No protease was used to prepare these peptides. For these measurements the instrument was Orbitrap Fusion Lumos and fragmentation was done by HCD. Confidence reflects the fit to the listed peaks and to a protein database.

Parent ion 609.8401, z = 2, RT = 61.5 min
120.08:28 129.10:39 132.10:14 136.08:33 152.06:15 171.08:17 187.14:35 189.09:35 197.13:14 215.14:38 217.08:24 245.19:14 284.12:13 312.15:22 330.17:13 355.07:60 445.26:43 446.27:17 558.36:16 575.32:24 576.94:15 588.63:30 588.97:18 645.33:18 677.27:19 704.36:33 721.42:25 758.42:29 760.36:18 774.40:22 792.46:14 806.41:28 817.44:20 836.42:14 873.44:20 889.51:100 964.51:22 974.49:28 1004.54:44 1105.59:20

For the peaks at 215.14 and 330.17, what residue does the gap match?
Gap of 115.03 observed, consistent with residue mass 115.03 for aspartate (D).

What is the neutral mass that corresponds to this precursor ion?
1217.666 Da, from (m/z − 1.00728) × 2.

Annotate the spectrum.
132.10 [y1 +L], 245.19 [y2 +I], 558.36 [y5 +KGQ], 721.42 [y6 +Y], 792.46 [y7 +A], 889.51 [y8 +P], 445.26 [y8^2], 1004.54 [y9 +D], 1105.59 [y10 +T], 215.14 [b2 +IT], 330.17 [b3 +D], 974.49 [b9], 197.13 [b2-H2O], 312.15 [b3-H2O], 187.14 [a2], 284.12 [int(DPA)], 645.33 [int(PAYKGQ)], 136.08 [Imm-Y]

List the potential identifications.
ITDPAYKGQIL
Estimated probability: 99%
Probably co-isolated: SEDEM[Oxidation]KKFLEEATRV [z=3] - 217.08 [b2], 446.27 [y4], 575.32 [y5], 704.36 [y6], 817.44 [y7], 964.51 [y8]